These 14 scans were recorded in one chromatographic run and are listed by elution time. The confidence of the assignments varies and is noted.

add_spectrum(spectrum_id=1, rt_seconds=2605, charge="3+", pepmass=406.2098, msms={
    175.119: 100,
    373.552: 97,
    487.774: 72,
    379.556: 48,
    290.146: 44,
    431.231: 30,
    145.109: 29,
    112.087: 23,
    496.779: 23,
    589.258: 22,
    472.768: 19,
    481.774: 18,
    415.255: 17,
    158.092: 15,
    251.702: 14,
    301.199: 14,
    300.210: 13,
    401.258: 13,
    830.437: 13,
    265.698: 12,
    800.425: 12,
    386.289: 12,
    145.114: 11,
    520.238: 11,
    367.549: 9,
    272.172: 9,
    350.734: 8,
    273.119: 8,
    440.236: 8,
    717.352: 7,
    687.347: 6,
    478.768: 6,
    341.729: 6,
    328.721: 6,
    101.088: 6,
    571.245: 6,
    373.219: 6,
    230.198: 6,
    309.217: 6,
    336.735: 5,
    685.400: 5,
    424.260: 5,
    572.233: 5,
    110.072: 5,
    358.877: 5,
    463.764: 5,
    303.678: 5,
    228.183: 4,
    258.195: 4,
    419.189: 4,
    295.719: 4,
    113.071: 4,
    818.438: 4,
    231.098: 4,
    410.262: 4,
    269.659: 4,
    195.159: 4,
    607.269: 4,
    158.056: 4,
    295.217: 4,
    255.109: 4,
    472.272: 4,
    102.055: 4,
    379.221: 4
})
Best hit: [iTRAQ4plex]-LK[iTRAQ4plex]S[Phospho]TEDR
Match confidence: 95%
Ions assigned: imm(E) (102.055) | imm(R-NH3) (112.087) | whole tag (145.109) | y1-NH3 (158.092) | y1 (175.119) | a1 (230.198) | internal-TE (231.098) | b1 (258.195) | b2(2+) (265.698) | y2-NH3 (273.119) | y2 (290.146) | b3-H3PO4(2+) (300.210) | b4-H3PO4(2+) (350.734) | parent-H3PO4(3+) (373.552) | b5-H3PO4(2+) (415.255) | y3 (419.189) | y6-H3PO4(2+) (431.231) | b6-H3PO4(2+) (472.768) | y4 (520.238) | y5-H3PO4 (589.258)

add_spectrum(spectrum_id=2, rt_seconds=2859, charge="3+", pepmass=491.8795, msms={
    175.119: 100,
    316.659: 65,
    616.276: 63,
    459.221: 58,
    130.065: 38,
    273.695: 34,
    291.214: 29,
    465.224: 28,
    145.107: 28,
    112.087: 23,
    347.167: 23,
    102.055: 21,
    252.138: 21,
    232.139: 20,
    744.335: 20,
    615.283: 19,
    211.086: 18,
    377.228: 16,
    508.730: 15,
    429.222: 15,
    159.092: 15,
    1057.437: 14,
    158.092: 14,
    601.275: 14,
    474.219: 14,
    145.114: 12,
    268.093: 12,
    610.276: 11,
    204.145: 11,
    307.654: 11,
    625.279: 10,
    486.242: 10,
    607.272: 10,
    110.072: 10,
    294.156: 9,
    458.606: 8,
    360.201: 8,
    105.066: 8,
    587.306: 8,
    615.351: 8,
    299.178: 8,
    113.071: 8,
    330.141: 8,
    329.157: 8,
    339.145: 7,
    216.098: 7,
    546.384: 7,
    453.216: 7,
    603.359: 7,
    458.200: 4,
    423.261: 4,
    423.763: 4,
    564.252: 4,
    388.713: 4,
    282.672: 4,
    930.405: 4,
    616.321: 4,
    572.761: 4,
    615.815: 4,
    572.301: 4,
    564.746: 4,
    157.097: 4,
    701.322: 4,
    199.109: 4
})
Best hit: [iTRAQ4plex]-SQS[Phospho]WEERGDR
Match confidence: 99%
Ions assigned: imm(E) (102.055) | imm(R-NH3) (112.087) | whole tag (145.107) | y1-NH3 (158.092) | imm(W) (159.092) | y1 (175.119) | a1 (204.145) | b1 (232.139) | y4(2+) (252.138) | y5-H2O(2+) (307.654) | y5(2+) (316.659) | y3-H2O (329.157) | y3-NH3 (330.141) | y3 (347.167) | b2 (360.201) | b3-H3PO4 (429.222) | internal-ERGD (458.200) | parent-H3PO4(3+) (459.221) | y7(2+) (474.219) | y4-NH3 (486.242) | y8-H3PO4(2+) (508.730) | y9-H3PO4(2+) (572.761) | b9-H3PO4(2+) (601.275) | y5-NH3 (615.283) | y7-NH3 (930.405)

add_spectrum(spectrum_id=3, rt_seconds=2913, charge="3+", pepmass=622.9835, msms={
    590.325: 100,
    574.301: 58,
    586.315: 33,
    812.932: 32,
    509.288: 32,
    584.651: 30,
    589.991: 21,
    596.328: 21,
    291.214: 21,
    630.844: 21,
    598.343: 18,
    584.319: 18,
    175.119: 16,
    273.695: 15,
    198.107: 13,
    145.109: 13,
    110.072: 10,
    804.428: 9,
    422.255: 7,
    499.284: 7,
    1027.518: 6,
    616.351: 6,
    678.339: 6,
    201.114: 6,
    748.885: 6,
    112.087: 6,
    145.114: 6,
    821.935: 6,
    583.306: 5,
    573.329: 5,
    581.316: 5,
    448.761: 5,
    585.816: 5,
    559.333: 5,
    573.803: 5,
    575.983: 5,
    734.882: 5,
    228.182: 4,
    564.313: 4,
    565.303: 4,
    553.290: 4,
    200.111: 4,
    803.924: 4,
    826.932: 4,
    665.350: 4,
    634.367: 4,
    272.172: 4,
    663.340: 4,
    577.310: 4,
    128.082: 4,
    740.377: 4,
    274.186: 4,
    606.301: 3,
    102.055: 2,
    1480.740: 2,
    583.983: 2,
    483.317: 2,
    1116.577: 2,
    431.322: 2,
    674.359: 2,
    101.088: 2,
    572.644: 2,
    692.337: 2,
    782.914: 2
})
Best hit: [iTRAQ4plex]-RLSDS[Phospho]STK[iTRAQ4plex]DSMK[iTRAQ4plex]
Match confidence: 45%
Close rivals: [iTRAQ4plex]-RLSDSS[Phospho]TK[iTRAQ4plex]DSMK[iTRAQ4plex] (45%); [iTRAQ4plex]-RLS[Phospho]DSSTK[iTRAQ4plex]DSMK[iTRAQ4plex] (5%)
Ions assigned for the first candidate: imm(R-NH3) (112.087) | whole tag (145.109) | y1-NH3 (274.186) | y1 (291.214) | y2 (422.255) | y5(2+) (448.761) | b3-H2O (483.317) | y6(2+) (499.284) | y3 (509.288) | b8-H3PO4(2+) (573.329) | y8-H3PO4(2+) (577.310) | parent-H3PO4(3+) (590.325) | b4-H2O (598.343) | y4-H2O (606.301) | b4 (616.351) | b9-H3PO4(2+) (630.844) | b10-H3PO4(2+) (674.359) | y10-H3PO4(2+) (678.339) | y11-H3PO4(2+) (734.882)

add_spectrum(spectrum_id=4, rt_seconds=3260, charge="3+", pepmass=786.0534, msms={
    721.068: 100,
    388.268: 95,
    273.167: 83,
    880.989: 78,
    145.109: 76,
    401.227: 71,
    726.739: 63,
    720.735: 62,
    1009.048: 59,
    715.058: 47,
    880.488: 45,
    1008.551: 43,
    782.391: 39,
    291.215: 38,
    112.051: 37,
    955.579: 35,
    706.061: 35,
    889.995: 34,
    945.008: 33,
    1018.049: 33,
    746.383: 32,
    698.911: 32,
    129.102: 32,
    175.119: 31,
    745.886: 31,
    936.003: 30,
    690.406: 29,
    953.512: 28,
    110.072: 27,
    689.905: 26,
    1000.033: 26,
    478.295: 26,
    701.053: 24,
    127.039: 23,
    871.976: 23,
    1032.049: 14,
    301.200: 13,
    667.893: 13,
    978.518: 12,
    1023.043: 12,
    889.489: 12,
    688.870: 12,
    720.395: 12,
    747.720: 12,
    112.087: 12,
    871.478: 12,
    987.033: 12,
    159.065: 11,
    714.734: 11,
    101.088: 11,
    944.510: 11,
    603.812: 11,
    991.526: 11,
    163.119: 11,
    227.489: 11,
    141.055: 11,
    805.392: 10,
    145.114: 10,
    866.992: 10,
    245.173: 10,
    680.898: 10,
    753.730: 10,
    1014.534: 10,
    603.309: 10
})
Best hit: [iTRAQ4plex]-QQPSQS[Phospho]PRTS[Phospho]PNRLSPK[iTRAQ4plex]
Match confidence: 55%
Close rivals: [iTRAQ4plex]-QQPS[Phospho]QSPRTS[Phospho]PNRLSPK[iTRAQ4plex] (20%); [iTRAQ4plex]-QQPS[Phospho]QS[Phospho]PRTSPNRLSPK[iTRAQ4plex] (5%)
Ions assigned for the first candidate: imm(R-NH3) (112.087) | whole tag (145.109) | a1 (245.173) | b1 (273.167) | y1 (291.215) | y2 (388.268) | b2 (401.227) | y7(2+) (478.295) | y9-H2O(2+) (603.309) | y9-H2O(2+) 13C (603.812) | y11-H3PO4(2+) (689.905) | y11-H3PO4(2+) 13C (690.406) | b6-H3PO4 (782.391) | y7 (955.579)

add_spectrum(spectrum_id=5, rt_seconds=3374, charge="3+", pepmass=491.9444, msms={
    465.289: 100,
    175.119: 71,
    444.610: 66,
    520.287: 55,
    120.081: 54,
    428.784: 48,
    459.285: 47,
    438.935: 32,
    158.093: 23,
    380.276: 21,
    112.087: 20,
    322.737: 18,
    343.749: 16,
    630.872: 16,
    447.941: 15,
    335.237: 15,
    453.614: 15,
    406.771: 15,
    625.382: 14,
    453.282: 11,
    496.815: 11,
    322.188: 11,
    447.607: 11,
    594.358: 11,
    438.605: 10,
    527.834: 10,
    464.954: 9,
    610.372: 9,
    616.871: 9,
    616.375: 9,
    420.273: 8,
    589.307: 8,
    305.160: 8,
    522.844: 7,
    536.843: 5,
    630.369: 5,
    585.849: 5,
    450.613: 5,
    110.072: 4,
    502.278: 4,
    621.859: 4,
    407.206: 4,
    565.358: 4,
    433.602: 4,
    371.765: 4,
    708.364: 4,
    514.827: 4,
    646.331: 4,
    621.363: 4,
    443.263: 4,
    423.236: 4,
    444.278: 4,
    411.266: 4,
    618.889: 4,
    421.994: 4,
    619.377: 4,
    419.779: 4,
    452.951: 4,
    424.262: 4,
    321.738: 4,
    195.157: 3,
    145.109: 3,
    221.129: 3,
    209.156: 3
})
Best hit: [iTRAQ4plex]-K[iTRAQ4plex]IRTS[Phospho]PTFR
Match confidence: 98%
Ions assigned: imm(R-NH3) (112.087) | imm(F) (120.081) | whole tag (145.109) | y1-NH3 (158.093) | y1 (175.119) | b1(2+) (209.156) | y2-NH3 (305.160) | y2 (322.188) | b3-NH3(2+) (335.237) | b3(2+) (343.749) | y3 (423.236) | b5-H3PO4(2+) (428.784) | parent-H3PO4(3+) (459.285) | y4-H2O (502.278) | y4 (520.287) | b7-H3PO4(2+) (527.834) | y5-H3PO4 (589.307)

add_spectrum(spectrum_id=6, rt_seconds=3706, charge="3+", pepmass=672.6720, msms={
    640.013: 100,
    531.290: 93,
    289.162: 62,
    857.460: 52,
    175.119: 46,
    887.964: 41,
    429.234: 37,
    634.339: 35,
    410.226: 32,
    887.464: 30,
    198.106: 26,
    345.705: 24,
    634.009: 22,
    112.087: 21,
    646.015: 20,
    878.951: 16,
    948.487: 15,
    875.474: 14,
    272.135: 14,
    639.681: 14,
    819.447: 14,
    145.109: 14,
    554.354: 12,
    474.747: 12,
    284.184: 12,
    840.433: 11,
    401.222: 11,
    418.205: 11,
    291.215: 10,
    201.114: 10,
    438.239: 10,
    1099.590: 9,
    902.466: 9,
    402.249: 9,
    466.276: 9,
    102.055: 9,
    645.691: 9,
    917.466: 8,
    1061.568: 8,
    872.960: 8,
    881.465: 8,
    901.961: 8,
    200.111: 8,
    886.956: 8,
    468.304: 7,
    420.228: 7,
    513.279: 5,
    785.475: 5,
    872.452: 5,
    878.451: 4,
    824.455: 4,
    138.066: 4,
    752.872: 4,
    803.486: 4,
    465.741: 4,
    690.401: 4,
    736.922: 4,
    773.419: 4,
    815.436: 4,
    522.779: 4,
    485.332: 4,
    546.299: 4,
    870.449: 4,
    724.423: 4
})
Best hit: [iTRAQ4plex]-RLAS[Phospho]TSDIEEK[iTRAQ4plex]ENR
Match confidence: 60%
Close rivals: [iTRAQ4plex]-RLASTS[Phospho]DIEEK[iTRAQ4plex]ENR (20%); [iTRAQ4plex]-RLAST[Phospho]SDIEEK[iTRAQ4plex]ENR (15%)
Ions assigned for the first candidate: imm(E) (102.055) | imm(R-NH3) (112.087) | whole tag (145.109) | y1 (175.119) | y2-NH3 (272.135) | y2 (289.162) | y4(2+) (345.705) | y5-H2O(2+) (401.222) | internal-EK[iTRAQ4plex] (402.249) | y5(2+) (410.226) | y3 (418.205) | b7-H3PO4(2+) (429.234) | y6-H2O(2+) (465.741) | b3-NH3 (468.304) | y6(2+) (474.747) | b3 (485.332) | y7-NH3(2+) (522.779) | y7(2+) (531.290) | b4-H3PO4 (554.354) | parent-H3PO4(3+) (640.013) | y4 (690.401) | y12-H3PO4(2+) (752.872) | b12-H3PO4(2+) (815.436) | y5 (819.447) | b7-H3PO4 (857.460) | b13-H3PO4(2+) (872.452) | b13-H3PO4(2+) 13C (872.960) | y6 (948.487) | y7 (1061.568) | b9-H3PO4 (1099.590)

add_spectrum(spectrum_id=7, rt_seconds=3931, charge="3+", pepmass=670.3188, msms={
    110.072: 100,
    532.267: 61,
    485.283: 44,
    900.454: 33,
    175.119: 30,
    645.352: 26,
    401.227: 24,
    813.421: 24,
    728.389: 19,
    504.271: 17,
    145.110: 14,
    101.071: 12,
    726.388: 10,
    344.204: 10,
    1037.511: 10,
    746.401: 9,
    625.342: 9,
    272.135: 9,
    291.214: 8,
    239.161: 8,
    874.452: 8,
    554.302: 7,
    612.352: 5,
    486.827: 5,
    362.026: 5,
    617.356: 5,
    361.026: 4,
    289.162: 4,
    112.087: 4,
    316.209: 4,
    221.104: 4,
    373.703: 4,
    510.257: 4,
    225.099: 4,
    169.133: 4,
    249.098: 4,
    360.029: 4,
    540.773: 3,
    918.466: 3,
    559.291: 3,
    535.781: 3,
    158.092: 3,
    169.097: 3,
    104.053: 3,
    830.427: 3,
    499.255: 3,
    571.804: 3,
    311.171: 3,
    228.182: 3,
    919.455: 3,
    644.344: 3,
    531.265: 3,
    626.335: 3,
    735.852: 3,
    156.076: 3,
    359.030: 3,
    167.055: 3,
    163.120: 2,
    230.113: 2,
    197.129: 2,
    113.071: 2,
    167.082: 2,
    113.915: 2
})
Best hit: [iTRAQ4plex]-AGAGMITQHSSTAS[Phospho]PVNR
Match confidence: 99%
Ions assigned: imm(Q) (101.071) | imm(M) (104.053) | imm(H) (110.072) | imm(R-NH3) (112.087) | whole tag (145.110) | y1-NH3 (158.092) | internal-PV-CO (169.133) | y1 (175.119) | internal-PV (197.129) | internal-HS (225.099) | internal-TQ (230.113) | y2-NH3 (272.135) | y2 (289.162) | internal-PVN (311.171) | a3 (316.209) | b3 (344.204) | b4 (401.227) | y4 (485.283) | a5 (504.271) | b5 (532.267) | b10-H2O(2+) (540.773) | y5-H3PO4 (554.302) | a6 (617.356) | y6-H3PO4 (625.342) | b6 (645.352) | y7-H3PO4 (726.388) | b7-H2O (728.389) | b7 (746.401) | y8-H3PO4 (813.421) | b8 (874.452) | y9-H3PO4 (900.454) | y10-H3PO4 (1037.511)

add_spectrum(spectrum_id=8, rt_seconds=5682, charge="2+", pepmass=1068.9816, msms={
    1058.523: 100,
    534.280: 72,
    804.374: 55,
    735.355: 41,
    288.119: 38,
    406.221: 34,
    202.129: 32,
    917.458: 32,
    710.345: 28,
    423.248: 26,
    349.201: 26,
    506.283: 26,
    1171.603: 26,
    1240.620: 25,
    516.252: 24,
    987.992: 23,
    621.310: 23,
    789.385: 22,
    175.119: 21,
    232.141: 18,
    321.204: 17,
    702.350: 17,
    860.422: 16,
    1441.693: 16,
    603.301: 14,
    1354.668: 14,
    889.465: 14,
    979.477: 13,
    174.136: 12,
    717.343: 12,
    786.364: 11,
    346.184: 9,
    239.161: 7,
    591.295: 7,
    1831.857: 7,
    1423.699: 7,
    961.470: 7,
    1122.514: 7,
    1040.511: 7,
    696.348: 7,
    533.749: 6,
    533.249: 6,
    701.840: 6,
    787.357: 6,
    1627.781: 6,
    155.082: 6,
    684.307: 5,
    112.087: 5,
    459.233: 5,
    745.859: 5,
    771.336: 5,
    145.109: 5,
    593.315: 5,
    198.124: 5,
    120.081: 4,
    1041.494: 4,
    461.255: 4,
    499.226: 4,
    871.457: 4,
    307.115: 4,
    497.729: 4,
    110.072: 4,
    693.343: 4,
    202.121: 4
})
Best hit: [iTRAQ4plex]-GFGQSNS[Phospho]LPTASSVGSGM[Oxidation]GR
Match confidence: 95%
Ions assigned: imm(R-NH3) (112.087) | imm(F) (120.081) | whole tag (145.109) | a1 (174.136) | y1 (175.119) | b1 (202.129) | y2 (232.141) | a2 (321.204) | b2 (349.201) | b3 (406.221) | y5-CH4SO (459.233) | a4 (506.283) | y6-CH4SO (516.252) | b4 (534.280) | a5 (593.315) | b5-H2O (603.301) | b5 (621.310) | y8-CH4SO (702.350) | b6-H2O (717.343) | b6 (735.355) | y9-CH4SO (789.385) | b7-H3PO4 (804.374) | y10-CH4SO (860.422) | b8-H3PO4 (917.458) | y11-CH4SO (961.470) | y12-CH4SO (1058.523) | y12 (1122.514) | y13-CH4SO (1171.603)

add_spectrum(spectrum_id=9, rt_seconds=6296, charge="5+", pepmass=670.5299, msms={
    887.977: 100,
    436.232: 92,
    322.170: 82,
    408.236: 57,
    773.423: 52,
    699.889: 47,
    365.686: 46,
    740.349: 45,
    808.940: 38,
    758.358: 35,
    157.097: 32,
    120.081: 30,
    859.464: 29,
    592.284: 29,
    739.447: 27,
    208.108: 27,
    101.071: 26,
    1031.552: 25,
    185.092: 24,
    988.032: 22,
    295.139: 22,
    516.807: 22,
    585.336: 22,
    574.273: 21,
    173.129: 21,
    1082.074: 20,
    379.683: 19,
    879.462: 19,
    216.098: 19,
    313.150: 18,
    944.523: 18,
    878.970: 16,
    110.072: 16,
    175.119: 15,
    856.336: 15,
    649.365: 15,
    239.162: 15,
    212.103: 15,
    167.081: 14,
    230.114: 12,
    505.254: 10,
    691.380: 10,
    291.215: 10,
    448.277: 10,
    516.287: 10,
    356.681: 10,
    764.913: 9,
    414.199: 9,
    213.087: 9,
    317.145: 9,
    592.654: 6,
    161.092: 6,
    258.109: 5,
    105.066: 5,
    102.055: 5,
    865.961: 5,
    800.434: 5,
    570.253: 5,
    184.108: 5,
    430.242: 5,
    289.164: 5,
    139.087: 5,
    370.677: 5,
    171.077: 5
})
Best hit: [iTRAQ4plex]-SGFSS[Phospho]PSPSQTSSLGTAFTQHHRPVITGPR
Match confidence: 65%
Close rivals: [iTRAQ4plex]-SGFS[Phospho]SPSPSQTSSLGTAFTQHHRPVITGPR (25%)
Ions assigned for the first candidate: imm(Q) (101.071) | imm(H) (110.072) | imm(F) (120.081) | internal-PS-CO (157.097) | internal-PS-H2O (167.081) | y1 (175.119) | internal-PS (185.092) | internal-QT-H2O (212.103) | internal-SQ (216.098) | internal-QT (230.114) | b2 (289.164) | internal-PSQ-H2O (295.139) | internal-PSQ (313.150) | internal-SQT (317.145) | a3 (408.236) | internal-PSQT (414.199) | y4 (430.242) | b3 (436.232) | y8(2+) (448.277) | b4-H2O (505.254) | y9(2+) (516.807) | y10(2+) (585.336) | b5-H3PO4 (592.284) | y11(2+) (649.365) | y12-NH3(2+) (691.380) | y12(2+) (699.889) | y7 (739.447) | y13-NH3(2+) (764.913) | y13(2+) (773.423) | y14-NH3(2+) (800.434) | y14(2+) (808.940) | b7-H2O (856.336) | y15(2+) (859.464) | y16-H2O(2+) (878.970) | y16-NH3(2+) (879.462) | y16(2+) (887.977) | y17(2+) (944.523) | y18(2+) (988.032) | y19(2+) (1031.552) | y20(2+) (1082.074)

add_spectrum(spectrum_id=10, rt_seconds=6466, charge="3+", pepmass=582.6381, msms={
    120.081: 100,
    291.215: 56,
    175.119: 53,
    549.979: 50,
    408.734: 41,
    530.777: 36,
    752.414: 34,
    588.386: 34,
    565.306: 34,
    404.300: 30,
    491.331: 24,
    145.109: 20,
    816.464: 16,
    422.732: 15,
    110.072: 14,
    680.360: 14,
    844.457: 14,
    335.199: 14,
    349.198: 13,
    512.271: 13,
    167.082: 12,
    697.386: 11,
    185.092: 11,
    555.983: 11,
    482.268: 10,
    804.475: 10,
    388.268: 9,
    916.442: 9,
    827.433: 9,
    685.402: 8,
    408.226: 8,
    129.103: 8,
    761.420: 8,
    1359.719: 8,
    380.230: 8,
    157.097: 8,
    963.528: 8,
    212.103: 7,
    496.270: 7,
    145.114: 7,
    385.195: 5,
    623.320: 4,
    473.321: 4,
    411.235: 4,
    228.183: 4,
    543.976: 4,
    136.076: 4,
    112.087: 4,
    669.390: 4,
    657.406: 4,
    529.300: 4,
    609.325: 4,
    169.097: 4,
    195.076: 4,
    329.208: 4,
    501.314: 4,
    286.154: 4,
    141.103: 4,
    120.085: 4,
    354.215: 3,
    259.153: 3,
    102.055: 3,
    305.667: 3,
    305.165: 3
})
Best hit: [iTRAQ4plex]-NNRPAFFS[Phospho]PSLK[iTRAQ4plex]
Match confidence: 99%
Ions assigned: imm(R-NH3) (112.087) | imm(F) (120.081) | internal-PA-CO (141.103) | whole tag (145.109) | internal-PS-CO (157.097) | internal-PS-H2O (167.082) | internal-PA (169.097) | internal-PS (185.092) | b1 (259.153) | y1 (291.215) | b4-NH3(2+) (305.165) | y5-H3PO4(2+) (329.208) | b5(2+) (349.198) | y2 (404.300) | b6(2+) (422.732) | y3-H2O (473.321) | y3 (491.331) | b7(2+) (496.270) | b3-NH3 (512.271) | b3 (529.300) | b8-H3PO4(2+) (530.777) | parent-H3PO4(3+) (549.979) | y4 (588.386) | b4-NH3 (609.325) | y5-H3PO4 (657.406) | a5 (669.390) | b5-NH3 (680.360) | b5 (697.386) | y6-H3PO4 (804.475) | a6 (816.464) | b6-NH3 (827.433) | b6 (844.457)

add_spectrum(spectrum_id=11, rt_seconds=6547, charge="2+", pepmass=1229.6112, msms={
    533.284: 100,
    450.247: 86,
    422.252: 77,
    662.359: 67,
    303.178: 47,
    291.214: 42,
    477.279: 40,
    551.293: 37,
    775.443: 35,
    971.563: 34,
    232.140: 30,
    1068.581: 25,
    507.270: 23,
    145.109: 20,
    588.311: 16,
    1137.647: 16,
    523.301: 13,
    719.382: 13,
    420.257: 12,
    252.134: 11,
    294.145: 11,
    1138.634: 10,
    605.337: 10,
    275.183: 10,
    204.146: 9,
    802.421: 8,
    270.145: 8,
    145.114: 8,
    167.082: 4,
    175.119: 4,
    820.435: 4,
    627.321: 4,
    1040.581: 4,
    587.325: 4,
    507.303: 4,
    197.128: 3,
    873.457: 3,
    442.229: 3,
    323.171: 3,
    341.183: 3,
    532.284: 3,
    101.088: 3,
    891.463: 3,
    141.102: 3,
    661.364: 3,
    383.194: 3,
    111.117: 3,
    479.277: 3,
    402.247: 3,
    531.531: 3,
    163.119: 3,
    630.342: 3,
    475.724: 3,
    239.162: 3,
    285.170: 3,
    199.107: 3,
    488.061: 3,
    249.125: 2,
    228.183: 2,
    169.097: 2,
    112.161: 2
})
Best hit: [iTRAQ4plex]-SAFTPATATGSSPS[Phospho]PVLGQGEK[iTRAQ4plex]
Match confidence: 90%
Close rivals: [iTRAQ4plex]-SAFTPATATGSS[Phospho]PSPVLGQGEK[iTRAQ4plex] (5%)
Ions assigned for the first candidate: internal-PA-CO (141.102) | whole tag (145.109) | internal-PA (169.097) | internal-PV (197.128) | internal-TP (199.107) | a1 (204.146) | b1 (232.140) | internal-FT (249.125) | internal-TPA-H2O (252.134) | internal-TPA (270.145) | a2 (275.183) | b2-H2O (285.170) | y1 (291.214) | b2 (303.178) | internal-PATA (341.183) | y2-H2O (402.247) | y2 (420.257) | a3 (422.252) | internal-PATAT (442.229) | b3 (450.247) | y3 (477.279) | a4 (523.301) | b4-H2O (533.284) | b4 (551.293) | y4-H2O (587.325) | y4-NH3 (588.311) | y4 (605.337) | b5-H2O (630.342) | y5 (662.359) | b6 (719.382) | y6 (775.443) | b7-H2O (802.421) | b7 (820.435) | b8-H2O (873.457) | b8 (891.463) | y8 (971.563) | y9-H3PO4 (1040.581) | y10-H3PO4 (1137.647)

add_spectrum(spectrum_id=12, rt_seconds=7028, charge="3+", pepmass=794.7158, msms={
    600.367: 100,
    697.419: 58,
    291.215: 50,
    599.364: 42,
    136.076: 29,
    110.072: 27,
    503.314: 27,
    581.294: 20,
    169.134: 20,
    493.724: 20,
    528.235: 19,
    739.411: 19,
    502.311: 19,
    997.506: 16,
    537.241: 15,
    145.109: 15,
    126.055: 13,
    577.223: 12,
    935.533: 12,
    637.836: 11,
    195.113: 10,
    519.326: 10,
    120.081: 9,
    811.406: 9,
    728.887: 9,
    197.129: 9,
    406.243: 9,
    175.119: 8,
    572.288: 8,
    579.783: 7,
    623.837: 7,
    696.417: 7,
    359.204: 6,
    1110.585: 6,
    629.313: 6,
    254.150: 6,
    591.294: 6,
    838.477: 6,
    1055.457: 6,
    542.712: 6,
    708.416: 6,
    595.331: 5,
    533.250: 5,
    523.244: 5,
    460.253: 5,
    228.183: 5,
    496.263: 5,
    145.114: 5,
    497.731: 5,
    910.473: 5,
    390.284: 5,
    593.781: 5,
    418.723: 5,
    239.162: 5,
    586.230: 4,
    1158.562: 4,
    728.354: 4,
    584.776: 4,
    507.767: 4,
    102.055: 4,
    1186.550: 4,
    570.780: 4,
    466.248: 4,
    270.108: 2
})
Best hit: [iTRAQ4plex]-SDRGS[Phospho]GQGDSLYPVGYLDK[iTRAQ4plex]
Match confidence: 60%
Close rivals: [iTRAQ4plex]-S[Phospho]DRGSGQGDSLYPVGYLDK[iTRAQ4plex] (35%)
Ions assigned for the first candidate: imm(Y) (136.076) | whole tag (145.109) | y2-NH3(2+) (195.113) | internal-PVG (254.150) | y1 (291.215) | y2 (406.243) | b9-H3PO4(2+) (493.724) | y3 (519.326) | b10-H3PO4(2+) (537.241) | b9(2+) (542.712) | b10-H2O(2+) (577.223) | b10(2+) (586.230) | b11-H3PO4(2+) (593.781) | b5-H3PO4 (629.313) | y5 (739.411) | y6 (838.477) | y7 (935.533) | b11-H3PO4 (1186.550)

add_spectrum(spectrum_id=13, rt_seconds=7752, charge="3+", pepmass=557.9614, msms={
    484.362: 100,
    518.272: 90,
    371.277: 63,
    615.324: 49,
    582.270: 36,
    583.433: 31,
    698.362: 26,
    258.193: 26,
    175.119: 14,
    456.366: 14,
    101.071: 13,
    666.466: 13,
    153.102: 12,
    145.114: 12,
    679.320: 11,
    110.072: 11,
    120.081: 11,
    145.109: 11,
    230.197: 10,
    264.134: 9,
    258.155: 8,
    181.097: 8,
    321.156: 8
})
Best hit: [iTRAQ4plex]-ILIVTQT[Phospho]PPYM[Oxidation]R
Match confidence: 80%
Close rivals: [iTRAQ4plex]-ILIVT[Phospho]QTPPYM[Oxidation]R (15%)
Ions assigned for the first candidate: imm(Q) (101.071) | whole tag (145.109) | y1 (175.119) | a1 (230.197) | y2-CH4SO (258.155) | b1 (258.193) | b2 (371.277) | a3 (456.366) | b3 (484.362) | y4-CH4SO (518.272) | y4 (582.270) | b4 (583.433) | y5-CH4SO (615.324) | b5-H2O (666.466) | y5 (679.320)

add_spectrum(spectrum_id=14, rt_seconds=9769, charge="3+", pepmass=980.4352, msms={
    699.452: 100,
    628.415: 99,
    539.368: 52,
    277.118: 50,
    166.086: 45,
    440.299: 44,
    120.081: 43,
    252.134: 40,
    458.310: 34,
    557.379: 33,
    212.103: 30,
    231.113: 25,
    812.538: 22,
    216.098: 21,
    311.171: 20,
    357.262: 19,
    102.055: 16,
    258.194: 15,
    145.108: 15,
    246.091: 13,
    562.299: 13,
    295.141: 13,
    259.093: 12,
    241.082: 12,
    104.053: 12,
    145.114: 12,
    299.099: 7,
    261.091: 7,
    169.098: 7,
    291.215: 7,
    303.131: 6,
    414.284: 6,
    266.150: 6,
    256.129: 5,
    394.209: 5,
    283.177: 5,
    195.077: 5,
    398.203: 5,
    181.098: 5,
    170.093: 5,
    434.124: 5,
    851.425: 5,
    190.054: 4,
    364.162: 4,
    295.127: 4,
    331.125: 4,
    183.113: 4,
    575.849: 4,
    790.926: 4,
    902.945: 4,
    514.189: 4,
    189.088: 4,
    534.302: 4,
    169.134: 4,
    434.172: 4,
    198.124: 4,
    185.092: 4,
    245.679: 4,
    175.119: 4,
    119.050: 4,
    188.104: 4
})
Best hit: [iTRAQ4plex]-IVTVAAIS[Phospho]QDSNPAT[Phospho]PNVSTNMEEF
Match confidence: 35%
Close rivals: [iTRAQ4plex]-IVTVAAIS[Phospho]QDSNPATPNVS[Phospho]TNMEEF (20%); [iTRAQ4plex]-IVTVAAIS[Phospho]QDSNPATPNVST[Phospho]NMEEF (10%); [iTRAQ4plex]-IVTVAAISQDS[Phospho]NPAT[Phospho]PNVSTNMEEF (5%)
Ions assigned for the first candidate: imm(E) (102.055) | imm(M) (104.053) | imm(F) (120.081) | whole tag (145.108) | y1 (166.086) | internal-PA (169.098) | internal-TN-CO (188.104) | internal-ST (189.088) | internal-NP (212.103) | internal-TN (216.098) | internal-EE-H2O (241.082) | internal-NM (246.091) | b1 (258.194) | internal-EE (259.093) | internal-ME (261.091) | y2-H2O (277.118) | y2 (295.127) | internal-STN (303.131) | internal-PNV (311.171) | internal-QDS (331.125) | b2 (357.262) | internal-PNVS (398.203) | internal-STNM (434.172) | b3-H2O (440.299) | b3 (458.310) | b4-H2O (539.368) | b4 (557.379) | b5 (628.415) | b6 (699.452) | b7 (812.538)

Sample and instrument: Species sampled: Mus musculus. Recorded for this sample: material: primary astrocytes; extract: singly phosphorylated peptides; fraction: 2. Protein cleavage by trypsin. The data come from Q Exactive.